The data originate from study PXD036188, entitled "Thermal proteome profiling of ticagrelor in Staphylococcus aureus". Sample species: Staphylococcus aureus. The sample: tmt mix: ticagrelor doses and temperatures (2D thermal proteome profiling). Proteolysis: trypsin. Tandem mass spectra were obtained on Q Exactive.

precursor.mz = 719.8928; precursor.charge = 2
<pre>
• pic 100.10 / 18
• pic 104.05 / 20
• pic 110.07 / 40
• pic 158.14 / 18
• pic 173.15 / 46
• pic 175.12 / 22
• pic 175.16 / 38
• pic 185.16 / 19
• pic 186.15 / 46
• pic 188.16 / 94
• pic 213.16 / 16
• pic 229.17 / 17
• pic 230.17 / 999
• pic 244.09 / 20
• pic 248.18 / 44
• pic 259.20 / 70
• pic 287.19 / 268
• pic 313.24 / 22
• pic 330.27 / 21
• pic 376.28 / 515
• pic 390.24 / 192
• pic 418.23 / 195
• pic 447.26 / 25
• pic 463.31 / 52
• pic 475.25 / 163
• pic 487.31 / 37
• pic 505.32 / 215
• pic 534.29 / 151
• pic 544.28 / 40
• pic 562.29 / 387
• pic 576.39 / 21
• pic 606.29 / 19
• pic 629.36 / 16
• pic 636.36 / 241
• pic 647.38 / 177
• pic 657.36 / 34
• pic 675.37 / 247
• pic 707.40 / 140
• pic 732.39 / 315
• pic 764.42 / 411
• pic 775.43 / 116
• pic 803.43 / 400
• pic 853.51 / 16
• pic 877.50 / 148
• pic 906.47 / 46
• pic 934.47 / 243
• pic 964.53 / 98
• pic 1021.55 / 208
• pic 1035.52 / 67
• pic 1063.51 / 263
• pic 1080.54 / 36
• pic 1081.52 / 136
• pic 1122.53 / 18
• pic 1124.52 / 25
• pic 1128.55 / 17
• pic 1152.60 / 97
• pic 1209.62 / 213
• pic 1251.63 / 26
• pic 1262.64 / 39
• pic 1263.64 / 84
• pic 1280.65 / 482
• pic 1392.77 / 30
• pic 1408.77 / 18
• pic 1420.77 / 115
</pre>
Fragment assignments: y1+ 376.28 | y2+ 505.32 | y3+ 636.36 | y4+ 707.40 | y5+ 764.42 | y6+ 877.50 | y7+ 964.53 | y8+ 1021.55 | y9+ 1152.60 | b1+ 287.19 | b2+ 418.23 | b3+ 475.25 | b4+ 562.29 | b5+ 675.37 | b6+ 732.39 | b7+ 803.43 | b8+ 934.47 | b9+ 1063.51 | y2-H2O+ 487.31 | b4-H2O+ 544.28 | b5-H2O+ 657.36 | a1+ 259.20 | a2+ 390.24 | a3+ 447.26 | a4+ 534.29 | a5+ 647.38 | a7+ 775.43 | a8+ 906.47 | a9+ 1035.52 | imm. M 104.05 | cleaved tag 230.17
Best candidate: [TMT6plex]-GMGSLGAMEK[TMT6plex]
Probability correct: 99%
Modifications: a TMT 6/10/11-plex tag on the N-terminus and a TMT 6/10/11-plex tag on K10
Formula: C55[13C]8H109N13[15N]2O18S2
Theoretical neutral mass: 1437.7726 Da
Bonds covered: 9 of 9
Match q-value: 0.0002
Protein match: Inosine-5'-monophosphate dehydrogenase (guaB, P65169)
Organism: Staphylococcus aureus
Neutral mass: 1437.771 Da